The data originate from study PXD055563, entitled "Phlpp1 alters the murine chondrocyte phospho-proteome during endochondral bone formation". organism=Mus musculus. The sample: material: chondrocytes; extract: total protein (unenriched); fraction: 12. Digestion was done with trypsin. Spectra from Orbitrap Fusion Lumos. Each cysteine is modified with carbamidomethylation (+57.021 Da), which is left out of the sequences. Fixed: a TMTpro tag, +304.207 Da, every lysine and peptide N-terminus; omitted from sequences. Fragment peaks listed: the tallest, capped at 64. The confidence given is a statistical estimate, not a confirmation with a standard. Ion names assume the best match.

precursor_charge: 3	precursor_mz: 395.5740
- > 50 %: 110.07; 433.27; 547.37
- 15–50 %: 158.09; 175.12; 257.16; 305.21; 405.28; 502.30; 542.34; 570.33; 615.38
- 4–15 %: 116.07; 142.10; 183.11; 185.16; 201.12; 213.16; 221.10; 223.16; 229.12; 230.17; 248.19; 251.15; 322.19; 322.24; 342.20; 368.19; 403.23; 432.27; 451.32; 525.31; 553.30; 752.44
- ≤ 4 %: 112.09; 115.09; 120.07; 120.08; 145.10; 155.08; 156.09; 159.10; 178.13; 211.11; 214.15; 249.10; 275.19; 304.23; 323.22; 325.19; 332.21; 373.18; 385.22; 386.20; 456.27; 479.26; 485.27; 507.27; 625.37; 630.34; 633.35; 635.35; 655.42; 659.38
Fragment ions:
y1+	175.12
y3+	403.23
y4+	502.30
y5+	615.38
y6+	752.44
b1+	433.27
b2+	570.33
b5++	456.27
y1-NH3+	158.09
y2-NH3+	257.16
y3-H2O+	385.22
y3-NH3+	386.20
y4-NH3+	485.27
b2-NH3+	553.30
a1+	405.28
a2+	542.34
a3+	655.42
int LV-CO	185.16
int VE-CO	201.12
int VE-H2O	211.11
int LV	213.16
int HL-CO	223.16
int VE	229.12
int HL	251.15
int LVE	342.20
int HLVE	479.26
immonium H	110.07
immonium R-NH3	112.09
cleaved tag	305.21
ID: QHLVEVR (prob. 99%)
PTMs: only the fixed ones
Chemical formula: C46[13C]7H90N14[15N]2O14
Calculated monoisotopic mass: 1183.6998 Da
Intensity explained: 75%
Bonds covered: 6 of 6
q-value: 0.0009
Protein match: Cytoplasmic dynein 1 heavy chain 1 (Dync1h1, Q9JHU4)
Protein's organism: Mus musculus
Precursor neutral mass: 1183.700 Da
Stretches of unproven order: none